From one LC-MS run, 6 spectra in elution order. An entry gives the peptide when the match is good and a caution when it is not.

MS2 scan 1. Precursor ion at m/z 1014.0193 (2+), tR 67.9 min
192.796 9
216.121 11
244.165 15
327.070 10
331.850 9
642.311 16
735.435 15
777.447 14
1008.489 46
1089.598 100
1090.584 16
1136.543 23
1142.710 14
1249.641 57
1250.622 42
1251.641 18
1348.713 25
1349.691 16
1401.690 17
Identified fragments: 244.165 -> y2 +PK; 1008.489 -> y10; 1136.543 -> y11 +Q; 1249.641 -> y12 +L; 1348.713 -> y13 +V
Leading candidate: TTTTTTAVLQGTSTTESTPK as its M+1 isotope (0.90)

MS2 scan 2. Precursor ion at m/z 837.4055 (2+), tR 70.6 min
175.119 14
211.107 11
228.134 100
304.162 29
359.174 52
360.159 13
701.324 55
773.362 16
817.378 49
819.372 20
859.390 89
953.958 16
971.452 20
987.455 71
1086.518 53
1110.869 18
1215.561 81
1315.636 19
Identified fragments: 175.119 -> y1 +R; 304.162 -> y2 +E; 701.324 -> y6; 859.390 -> y8 +GT; 987.455 -> y9 +Q; 1086.518 -> y10 +V; 1215.561 -> y11 +E; 228.134 -> b2 +VQ; 359.174 -> b3 +M; 211.107 -> b2-NH3; 360.159 -> internal MVE
Leading candidate: VQMVEVQGTPANDER as its M+1 isotope (0.99)

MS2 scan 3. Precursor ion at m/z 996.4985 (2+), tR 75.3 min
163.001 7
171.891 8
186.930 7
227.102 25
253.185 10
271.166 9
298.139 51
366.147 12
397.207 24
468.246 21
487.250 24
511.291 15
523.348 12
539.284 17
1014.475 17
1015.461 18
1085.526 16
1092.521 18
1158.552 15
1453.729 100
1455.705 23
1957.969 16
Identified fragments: 487.250 -> y4; 1014.475 -> y9; 1085.526 -> y10 +A; 1453.729 -> y14; 227.102 -> b2 +PE; 298.139 -> b3 +A; 397.207 -> b4 +V; 468.246 -> b5 +A; 539.284 -> b6 +A; 511.291 -> a6
Leading candidate: PEAVAAPVTAAPAEETPDQK (0.90)

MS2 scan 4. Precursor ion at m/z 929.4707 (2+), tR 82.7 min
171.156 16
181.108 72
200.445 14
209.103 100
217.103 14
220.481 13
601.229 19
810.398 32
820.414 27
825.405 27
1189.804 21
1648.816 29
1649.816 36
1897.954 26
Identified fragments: 810.398 -> y7; 1648.816 -> y15; 209.103 -> b2 +HA; 820.414 -> b8; 181.108 -> a2; 1649.816 -> y15 isotope
Leading candidate: HAPALC(cam)GIINPTTNSYK as its M+1 isotope (0.60)

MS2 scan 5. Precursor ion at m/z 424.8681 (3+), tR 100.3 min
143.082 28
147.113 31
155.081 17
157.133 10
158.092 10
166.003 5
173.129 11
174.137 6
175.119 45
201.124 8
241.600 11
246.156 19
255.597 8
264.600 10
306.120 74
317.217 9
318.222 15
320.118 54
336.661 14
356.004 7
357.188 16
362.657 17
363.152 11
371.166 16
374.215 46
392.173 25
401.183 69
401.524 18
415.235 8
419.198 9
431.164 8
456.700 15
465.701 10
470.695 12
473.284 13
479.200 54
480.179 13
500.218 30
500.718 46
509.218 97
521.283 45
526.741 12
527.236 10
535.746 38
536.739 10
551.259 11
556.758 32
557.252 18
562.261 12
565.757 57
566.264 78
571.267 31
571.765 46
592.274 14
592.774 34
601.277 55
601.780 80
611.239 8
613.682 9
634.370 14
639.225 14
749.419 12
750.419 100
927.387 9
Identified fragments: 175.119 -> y1 +R; 246.156 -> y2 +A; 374.215 -> y3 +Q; 521.283 -> y4 +F; 634.370 -> y5 +L; 401.183 -> y6++ +E(ca); 465.701 -> y7++ +E; 509.218 -> y8++ +S; 565.757 -> y9++ +L; 601.277 -> y10++ +A; 143.082 -> b2 +AA; 639.225 -> b6; 158.092 -> y1-NH3; 357.188 -> y3-NH3; 392.173 -> y6-H2O++; 456.700 -> y7-H2O++; 500.218 -> y8-H2O++; 556.758 -> y9-H2O++; 557.252 -> y9-NH3++; 592.274 -> y10-H2O++; 592.774 -> y10-NH3++; 611.239 -> a6; 419.198 -> prec-NH3+++; 173.129 -> internal LS-CO; 201.124 -> internal LS; 566.264 -> y9++ isotope; 601.780 -> y10++ isotope
Leading candidate: AALSEELFQAR, carrying a calcium ion in place of two protons (+37.947 Da) at an undetermined site (0.90)

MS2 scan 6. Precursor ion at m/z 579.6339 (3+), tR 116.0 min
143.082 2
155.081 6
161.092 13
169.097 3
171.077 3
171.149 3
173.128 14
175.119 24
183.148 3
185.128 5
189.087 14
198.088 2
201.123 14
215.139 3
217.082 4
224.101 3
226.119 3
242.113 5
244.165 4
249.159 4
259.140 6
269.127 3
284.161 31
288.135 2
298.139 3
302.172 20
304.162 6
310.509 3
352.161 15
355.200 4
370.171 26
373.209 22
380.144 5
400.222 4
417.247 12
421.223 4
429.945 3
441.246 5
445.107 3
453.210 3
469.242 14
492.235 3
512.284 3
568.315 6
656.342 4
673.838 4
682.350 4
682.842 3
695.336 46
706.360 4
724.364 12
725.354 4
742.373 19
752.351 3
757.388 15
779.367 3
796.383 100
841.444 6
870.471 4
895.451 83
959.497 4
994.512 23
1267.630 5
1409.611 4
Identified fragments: 175.119 -> y1 +R; 304.162 -> y2 +E; 417.247 -> y3 +L; 695.336 -> y5 +DY; 796.383 -> y6 +T; 895.451 -> y7 +V; 994.512 -> y8 +V; 682.350 -> y12++; 189.087 -> b2 +TS; 302.172 -> b3 +L; 373.209 -> b4 +A; 742.373 -> b8; 841.444 -> b9 +V; 400.222 -> y3-NH3; 673.838 -> y12-NH3++; 171.077 -> b2-H2O; 284.161 -> b3-H2O; 355.200 -> b4-H2O; 724.364 -> b8-H2O; 725.354 -> b8-NH3; 161.092 -> a2; 155.081 -> internal PG; 169.097 -> internal AP; 173.128 -> internal SL-CO; 185.128 -> internal LA; 201.123 -> internal SL; 217.082 -> internal TD; 224.101 -> internal PGS-H2O; 226.119 -> internal APG; 242.113 -> internal PGS; 370.171 -> internal PGSQ; 380.144 -> internal TDY; 469.242 -> internal PGSQV
Leading candidate: TSLAPGSQVVTDYLER as its M+1 isotope (0.99)

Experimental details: Sample details: organism: Bdellovibrio bacteriovorus; material: cells; extract: whole cell extract; method: Q Exactive, HCD, 120 min gradient. Protease for the digest: trypsin. These are HCD spectra.